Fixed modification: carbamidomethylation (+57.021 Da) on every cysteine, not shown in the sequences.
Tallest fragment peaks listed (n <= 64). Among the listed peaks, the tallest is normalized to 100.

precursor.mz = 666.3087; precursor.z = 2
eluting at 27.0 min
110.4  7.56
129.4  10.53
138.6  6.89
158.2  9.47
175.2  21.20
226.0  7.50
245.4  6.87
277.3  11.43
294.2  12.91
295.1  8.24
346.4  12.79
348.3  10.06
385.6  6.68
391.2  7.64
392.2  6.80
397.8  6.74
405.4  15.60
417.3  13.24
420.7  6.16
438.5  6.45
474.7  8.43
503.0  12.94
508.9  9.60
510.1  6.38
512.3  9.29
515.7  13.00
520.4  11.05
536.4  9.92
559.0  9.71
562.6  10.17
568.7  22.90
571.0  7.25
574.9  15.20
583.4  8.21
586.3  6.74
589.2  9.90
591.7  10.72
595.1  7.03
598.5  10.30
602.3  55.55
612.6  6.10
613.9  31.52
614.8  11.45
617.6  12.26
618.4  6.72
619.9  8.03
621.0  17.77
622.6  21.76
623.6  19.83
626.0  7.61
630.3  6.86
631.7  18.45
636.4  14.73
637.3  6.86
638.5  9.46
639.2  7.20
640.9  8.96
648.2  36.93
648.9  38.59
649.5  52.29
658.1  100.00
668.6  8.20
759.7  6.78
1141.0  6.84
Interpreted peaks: y1 +R 175.2, y3 +NQ 417.3, b2 +HR 294.2, y1-NH3 158.2, y5-H2O(2+) 346.4, b2-NH3 277.3, b3-H2O 405.4
Best match: HREEAYENQR
Assignment confidence: high, 95%
Modified residues: none | Formula: C54H82N20O20 | Theoretical neutral mass: 1330.6014 Da | Error: +1.1 ppm | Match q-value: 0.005 | Protein match: Tectonin beta-propeller repeat-containing protein 1 (Tecpr1, Q80VP0) | Protein positions: 67-76 | Organism: Mus musculus | Order not shown by the fragments: H1-R2, E3-E7, N8-Q9

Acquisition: Derived from Mus musculus. Cleaved with trypsin. MS instrument: Orbitrap Fusion Lumos | fragmentation: HCD. MS2 resolution: low (0.5 m/z tolerance).